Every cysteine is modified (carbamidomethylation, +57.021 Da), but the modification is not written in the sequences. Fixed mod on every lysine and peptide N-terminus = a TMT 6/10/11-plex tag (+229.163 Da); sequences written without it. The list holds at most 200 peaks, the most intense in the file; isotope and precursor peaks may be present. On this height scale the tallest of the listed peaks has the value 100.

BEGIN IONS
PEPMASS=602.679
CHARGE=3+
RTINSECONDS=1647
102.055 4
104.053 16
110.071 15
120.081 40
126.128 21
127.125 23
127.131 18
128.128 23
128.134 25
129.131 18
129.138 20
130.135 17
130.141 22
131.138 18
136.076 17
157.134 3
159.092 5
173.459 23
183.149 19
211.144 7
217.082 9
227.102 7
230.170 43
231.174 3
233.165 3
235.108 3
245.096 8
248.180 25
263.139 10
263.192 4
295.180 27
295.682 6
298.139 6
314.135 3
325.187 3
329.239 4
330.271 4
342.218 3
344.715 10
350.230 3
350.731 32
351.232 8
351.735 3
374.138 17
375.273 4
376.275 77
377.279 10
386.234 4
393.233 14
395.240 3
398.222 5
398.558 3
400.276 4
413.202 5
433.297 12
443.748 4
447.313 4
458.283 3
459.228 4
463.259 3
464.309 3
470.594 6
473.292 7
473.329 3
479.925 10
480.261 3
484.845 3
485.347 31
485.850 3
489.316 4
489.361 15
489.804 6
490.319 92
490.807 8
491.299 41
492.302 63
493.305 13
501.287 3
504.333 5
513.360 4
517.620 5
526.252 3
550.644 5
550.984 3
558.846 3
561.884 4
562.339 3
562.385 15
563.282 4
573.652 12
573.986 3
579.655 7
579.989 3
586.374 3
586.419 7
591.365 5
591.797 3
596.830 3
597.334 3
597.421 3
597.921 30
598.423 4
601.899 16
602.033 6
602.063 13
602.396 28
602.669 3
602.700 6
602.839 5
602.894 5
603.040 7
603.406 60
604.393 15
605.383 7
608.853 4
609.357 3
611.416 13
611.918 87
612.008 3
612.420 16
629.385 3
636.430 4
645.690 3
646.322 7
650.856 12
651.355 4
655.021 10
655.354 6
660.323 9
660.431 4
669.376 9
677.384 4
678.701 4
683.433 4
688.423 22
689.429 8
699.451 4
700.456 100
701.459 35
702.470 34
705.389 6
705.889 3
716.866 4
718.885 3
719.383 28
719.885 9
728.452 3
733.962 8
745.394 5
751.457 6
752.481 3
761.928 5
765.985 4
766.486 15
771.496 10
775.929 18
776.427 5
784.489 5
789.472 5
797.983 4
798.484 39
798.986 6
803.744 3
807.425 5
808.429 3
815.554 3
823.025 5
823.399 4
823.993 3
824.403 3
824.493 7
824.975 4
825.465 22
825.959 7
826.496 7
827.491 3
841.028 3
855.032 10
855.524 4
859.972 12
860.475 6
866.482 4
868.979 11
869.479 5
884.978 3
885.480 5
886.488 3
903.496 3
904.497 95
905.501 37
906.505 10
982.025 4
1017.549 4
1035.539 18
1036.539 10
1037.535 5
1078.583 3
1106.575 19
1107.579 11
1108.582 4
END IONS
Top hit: YVPVTDMAPLNK (confidence 0.99)
Chemical formula: C77[13C]8H138N16[15N]2O22S
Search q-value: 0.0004
Taxon: Homo sapiens
Precursor neutral mass: 1805.015 Da
Residues whose order the peaks leave open: P3-V4, P9-L10
Assignments: immonium M (104.053) | tag reporter (126.128) | tag reporter (127.125) | tag reporter (127.131) | tag reporter (128.128) | tag reporter (128.134) | tag reporter (129.131) | tag reporter (129.138) | tag reporter (130.135) | tag reporter (130.141) | tag reporter (131.138) | immonium Y (136.076) | intact tag (230.170) | intact tag M+1 (231.174) | internal PLN (325.187) | y4-NH3++ (342.218) | y4++ (350.731) | y4++ M+1 (351.232) | y4++ M+2 (351.735) | y1 (376.275) | y1 M+1 (377.279) | b1 (393.233) | internal PVTD (413.202) | a2 (464.309) | y2-NH3 (473.292) | y2 (490.319) | b2 (492.302) | b2 M+1 (493.305) | y3-NH3 (586.374) | a4 (660.431) | y4-NH3 (683.433) | b4 (688.423) | b4 M+1 (689.429) | y4 (700.456) | y4 M+1 (701.459) | y5 (771.496) | b5 (789.472) | b6 (904.497) | b6 M+1 (905.501) | b6 M+2 (906.505) | b7 (1035.539) | b7 M+1 (1036.539) | b7 M+2 (1037.535) | a8 (1078.583) | b8 (1106.575) | b8 M+1 (1107.579) | b8 M+2 (1108.582)

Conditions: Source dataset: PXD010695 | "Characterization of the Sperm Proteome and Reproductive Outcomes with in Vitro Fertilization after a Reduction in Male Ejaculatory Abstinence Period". Biological source: Homo sapiens. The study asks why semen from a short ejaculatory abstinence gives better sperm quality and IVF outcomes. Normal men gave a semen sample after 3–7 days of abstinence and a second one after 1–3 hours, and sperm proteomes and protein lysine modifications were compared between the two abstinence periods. Sperm proteins digested with trypsin; label-free LC-MS/MS proteomics and analysis of lysine modifications (trimethyl, butyryl, propionyl, malonyl). Recorded for this sample: material: sperm from semen; clinical group: normal. Digest: trypsin. Fragmentation: HCD; instrument: Orbitrap Fusion.